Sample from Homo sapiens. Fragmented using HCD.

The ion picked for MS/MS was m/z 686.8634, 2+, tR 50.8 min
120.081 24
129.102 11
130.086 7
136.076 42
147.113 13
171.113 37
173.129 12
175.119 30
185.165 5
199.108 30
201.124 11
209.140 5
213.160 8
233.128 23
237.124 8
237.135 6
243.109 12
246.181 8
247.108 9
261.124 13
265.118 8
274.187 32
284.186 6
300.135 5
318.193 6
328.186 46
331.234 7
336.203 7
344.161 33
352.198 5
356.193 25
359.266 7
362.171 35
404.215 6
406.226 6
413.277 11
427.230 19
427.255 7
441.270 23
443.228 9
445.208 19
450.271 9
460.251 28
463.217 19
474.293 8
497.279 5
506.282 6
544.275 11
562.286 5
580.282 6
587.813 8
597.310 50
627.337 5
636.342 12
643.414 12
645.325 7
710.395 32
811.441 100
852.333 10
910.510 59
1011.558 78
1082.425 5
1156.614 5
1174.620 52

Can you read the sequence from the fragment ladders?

Precursor (2+) at m/z 686.8634: neutral mass 1371.712 Da.

y series read C-terminus first; origin at water plus a proton (19.018):
y1 175.119: +156.101 = R
y2 274.187: +99.068 = V
y(n) 460.251: +186.064 = a gap (could be W, or A + D, or E + G, in either order)
y(n) 597.310: +137.059 = H
y(n) 710.395: +113.085 = L/I
y(n) 811.441: +101.046 = T
y(n) 910.510: +99.069 = V
y(n) 1011.558: +101.048 = T
y(n) 1174.620: +163.062 = Y
Remainder from the last y ion to MH+: 198.10 = a gap (could be P + T, in either order)

b ladder, read from the N-terminal end, beginning with a proton (1.007):
b2 199.108: +198.101 = a gap (could be P + T, in either order)
b3 362.171: +163.063 = Y
b4 463.217: +101.046 = T
b5 562.286: +99.069 = V

Reading, N- to C-terminus: [198.101]YTVTLH[186.064]VR (unresolved stretches are given as masses). Each L may be isoleucine.

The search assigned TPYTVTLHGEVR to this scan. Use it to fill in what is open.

- TP: calculated 198.100, observed 198.101
- GE: calculated 186.064, observed 186.064
Its calculated mass is 1371.715 Da, and the precursor gives 1371.712.

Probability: 99%
Fragment matches: y7 at 811.441; y9 at 1011.558; y8 at 910.510; y10 at 1174.620; y5 at 597.310; Y immonium at 136.076; a2 at 171.113; b3 at 362.171; b3-H2O at 344.161; y6 at 710.395; y2 at 274.187; y1 at 175.119; b2 at 199.108; y4 at 460.251; internal PY-CO at 233.128; b4 at 463.217; b4-H2O at 445.208; internal PY at 261.124; y11++ at 636.342; internal TV-CO at 173.129; internal TV at 201.124; b5-H2O at 544.275; y4-NH3 at 443.228; internal YT-H2O at 247.108; internal YT-CO at 237.124; y10++ at 587.813; internal YT at 265.118; b6-H2O at 645.325; y5-NH3 at 580.282; y9++ at 506.282; y7++ at 406.226; internal TLH at 352.198; y10-H2O at 1156.614; y11-H2O++ at 627.337; y9-H2O++ at 497.279; b5 at 562.286